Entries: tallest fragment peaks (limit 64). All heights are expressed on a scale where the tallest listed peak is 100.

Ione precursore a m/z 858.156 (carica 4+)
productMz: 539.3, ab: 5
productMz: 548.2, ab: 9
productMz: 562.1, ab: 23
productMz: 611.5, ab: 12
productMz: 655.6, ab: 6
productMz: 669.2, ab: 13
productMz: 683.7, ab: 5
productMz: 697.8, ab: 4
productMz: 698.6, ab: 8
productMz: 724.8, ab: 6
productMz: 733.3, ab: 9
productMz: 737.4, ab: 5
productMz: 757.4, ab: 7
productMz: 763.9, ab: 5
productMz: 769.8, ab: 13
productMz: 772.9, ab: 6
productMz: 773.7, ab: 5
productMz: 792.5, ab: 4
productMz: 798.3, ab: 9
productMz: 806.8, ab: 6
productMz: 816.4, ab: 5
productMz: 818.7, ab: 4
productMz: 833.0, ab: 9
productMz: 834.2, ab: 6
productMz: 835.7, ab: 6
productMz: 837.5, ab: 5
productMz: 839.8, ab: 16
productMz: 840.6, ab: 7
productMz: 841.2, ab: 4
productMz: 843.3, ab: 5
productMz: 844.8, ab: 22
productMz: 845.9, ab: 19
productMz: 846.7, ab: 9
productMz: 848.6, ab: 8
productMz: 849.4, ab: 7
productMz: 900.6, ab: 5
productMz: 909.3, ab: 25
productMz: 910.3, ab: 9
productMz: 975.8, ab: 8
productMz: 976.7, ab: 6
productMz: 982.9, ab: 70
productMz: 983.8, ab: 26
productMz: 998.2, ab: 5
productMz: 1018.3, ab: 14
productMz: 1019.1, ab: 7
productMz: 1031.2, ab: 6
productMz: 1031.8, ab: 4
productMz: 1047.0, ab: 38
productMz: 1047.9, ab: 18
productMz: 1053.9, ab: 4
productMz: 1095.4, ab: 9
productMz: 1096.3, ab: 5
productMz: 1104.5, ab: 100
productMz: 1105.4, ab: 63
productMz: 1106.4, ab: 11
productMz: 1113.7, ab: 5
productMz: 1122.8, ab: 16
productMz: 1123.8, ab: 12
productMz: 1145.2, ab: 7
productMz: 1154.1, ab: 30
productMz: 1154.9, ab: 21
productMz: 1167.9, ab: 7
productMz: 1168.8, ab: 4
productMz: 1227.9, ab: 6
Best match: none found
Observed mass: 3428.595 Da

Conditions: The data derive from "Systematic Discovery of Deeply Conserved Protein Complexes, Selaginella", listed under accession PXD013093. Species of origin: Selaginella moellendorffii. Conditions of this sample: run type: fraction series; material: green tissue; extract: native protein extract, size exclusion chromatography; fraction: SEC fraction 12. Protease for the digest: trypsin. Acquired on Orbitrap Fusion Lumos. Expect fragment mass errors of up to 0.5 m/z.